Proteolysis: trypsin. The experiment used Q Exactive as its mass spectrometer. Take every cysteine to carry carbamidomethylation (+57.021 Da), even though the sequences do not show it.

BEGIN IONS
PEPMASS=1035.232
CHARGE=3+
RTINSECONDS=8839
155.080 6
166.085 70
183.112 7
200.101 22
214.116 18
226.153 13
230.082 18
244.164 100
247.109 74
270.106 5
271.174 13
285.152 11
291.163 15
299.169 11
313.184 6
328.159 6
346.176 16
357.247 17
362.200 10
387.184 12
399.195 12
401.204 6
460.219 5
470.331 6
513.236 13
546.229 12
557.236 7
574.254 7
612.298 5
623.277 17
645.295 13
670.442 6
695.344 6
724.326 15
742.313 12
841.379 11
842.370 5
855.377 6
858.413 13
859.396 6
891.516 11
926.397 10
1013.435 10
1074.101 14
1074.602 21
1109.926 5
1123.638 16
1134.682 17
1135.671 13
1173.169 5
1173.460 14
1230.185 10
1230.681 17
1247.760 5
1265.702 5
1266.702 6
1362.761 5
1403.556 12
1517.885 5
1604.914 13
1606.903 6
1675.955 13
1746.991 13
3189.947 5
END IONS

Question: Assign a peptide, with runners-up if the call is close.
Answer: VM[+15.9949]VNNANVVATDIAASNGVIHVIDTVLLPK, probability 99%

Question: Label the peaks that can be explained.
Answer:
244.164 y2+
357.247 y3+
470.331 y4+
670.442 y6+
1134.682 y10+
1247.760 y11+
1517.885 y14+
1604.914 y15+
1675.955 y16+
1746.991 y17+
1074.101 y21++
1123.638 y22++
1173.169 y23++
1230.185 y24++
1265.702 y25++
247.109 b2+
346.176 b3+
460.219 b4+
574.254 b5+
645.295 b6+
858.413 b8+
226.153 y2-H2O+
183.112 b2-CH4SO+
557.236 b5-NH3+
695.344 b7-CH4SO+
742.313 b7-NH3+
841.379 b8-NH3+
214.116 int VN
285.152 int ANV
313.184 int NVV
328.159 int VNN
387.184 int VATD
399.195 int VNNA
1074.602 y21++ isotope
1230.681 y24++ isotope

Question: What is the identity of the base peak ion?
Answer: The annotation at m/z 244.164 is y2+, which stands for the last 2 residues (PK), charge 1+.

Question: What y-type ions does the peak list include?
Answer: y2, y3, y4, y6, y10, y11, y14, y15, y16, y17, y21, y22, y23, y24 and y25.